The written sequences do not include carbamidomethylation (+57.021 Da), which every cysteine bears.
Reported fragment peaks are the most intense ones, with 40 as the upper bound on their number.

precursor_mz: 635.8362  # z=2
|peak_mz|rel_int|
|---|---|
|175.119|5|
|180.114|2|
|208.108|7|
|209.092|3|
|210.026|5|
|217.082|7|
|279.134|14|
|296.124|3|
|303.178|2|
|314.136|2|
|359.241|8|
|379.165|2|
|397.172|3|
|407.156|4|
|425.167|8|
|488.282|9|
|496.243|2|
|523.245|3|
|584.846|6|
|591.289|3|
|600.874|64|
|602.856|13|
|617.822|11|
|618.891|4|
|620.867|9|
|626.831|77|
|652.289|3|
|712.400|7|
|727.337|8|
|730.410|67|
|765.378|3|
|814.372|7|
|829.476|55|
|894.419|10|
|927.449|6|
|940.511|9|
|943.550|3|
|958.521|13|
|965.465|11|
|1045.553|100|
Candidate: QPSEVELEALR 99%
Modified residues: none
Precursor mass error: +1.1 ppm
Intensity explained: 70%
Source protein: NAD(P)H dehydrogenase (quinone) (CHLRE_10g456000v5, A8I0H0)
Peaks accounted for:
175.119,y1
208.108,b2-18
209.092,b2-17
217.082,int(SE)
296.124,b3-17
314.136,int(PSE)
359.241,y3
425.167,b4-17
488.282,y4
626.831,p-18^2
652.289,b6-18
712.400,y6-18
730.410,y6
765.378,b7-18
829.476,y7
894.419,b8-18
940.511,y8-18
958.521,y8
965.465,b9-18
1045.553,y9

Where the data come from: Source species: Chlamydomonas reinhardtii. Conditions of this sample: material: isolated lipid droplets; treatment: nitrogen starvation; genotype: abhd1-1 knockout. The digestion used trypsin. Run on Q Exactive HF.